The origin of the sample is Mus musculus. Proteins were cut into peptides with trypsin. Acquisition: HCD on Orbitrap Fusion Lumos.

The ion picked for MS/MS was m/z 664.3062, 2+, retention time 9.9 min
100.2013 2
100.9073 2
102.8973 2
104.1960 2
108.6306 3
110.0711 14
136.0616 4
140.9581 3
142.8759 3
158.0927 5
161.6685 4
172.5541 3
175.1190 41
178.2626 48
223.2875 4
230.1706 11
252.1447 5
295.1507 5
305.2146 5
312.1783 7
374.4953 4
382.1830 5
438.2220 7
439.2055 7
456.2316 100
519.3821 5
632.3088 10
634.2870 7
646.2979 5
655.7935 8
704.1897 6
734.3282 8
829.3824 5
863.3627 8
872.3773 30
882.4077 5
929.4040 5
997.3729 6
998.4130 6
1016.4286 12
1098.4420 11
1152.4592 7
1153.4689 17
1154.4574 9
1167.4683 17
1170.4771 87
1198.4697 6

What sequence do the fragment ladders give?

Charge 2+ and m/z 664.3062 put the neutral mass of the precursor at 1326.598 Da.

y ions in order from the C-terminus, measured from water plus a proton (19.018):
y1 175.1190: +156.1012 = R
y2 312.1783: +137.0593 = H
y4 456.2316: +144.0533 = a gap consistent with G + S
y6 734.3282: +278.0966 = a gap consistent with D + Y, or F + M
y7 863.3627: +129.0345 = E
Step from the final y ion to the whole peptide (MH+): 464.24 = C(+57.02) with the terminal +304.21

b series from the N-terminal end, starting value H+ (1.007):
b ion 872.3773: +871.3700 = a gap, left open
b ion 929.4040: +57.0267 = G
b ion 1016.4286: +87.0246 = S
MH+ minus water minus the last b ion: 293.17 = a gap consistent with H + R

That gives [+304.2071]-C[+57.0215]E(278.0966 Da)GSHR; these steps do not settle the rest.

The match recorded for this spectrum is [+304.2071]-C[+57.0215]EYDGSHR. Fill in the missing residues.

YD accounts for the 278.0966 gap (calc. 278.090).
Its calculated mass is 1326.595 Da, and the precursor gives 1326.598.

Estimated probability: 99%
Marked peaks: 175.1190 y1+ +R; 312.1783 y2+ +H; 456.2316 y4+ +GS; 734.3282 y6+ +YD; 863.3627 y7+ +E; 872.3773 b4+; 929.4040 b5+ +G; 1016.4286 b6+ +S; 158.0927 y1-NH3+; 295.1507 y2-NH3+; 382.1830 y3-NH3+; 438.2220 y4-H2O+; 439.2055 y4-NH3+; 998.4130 b6-H2O+; 655.7935 p-NH3++; 110.0711 Imm-H; 305.2146 cleaved tag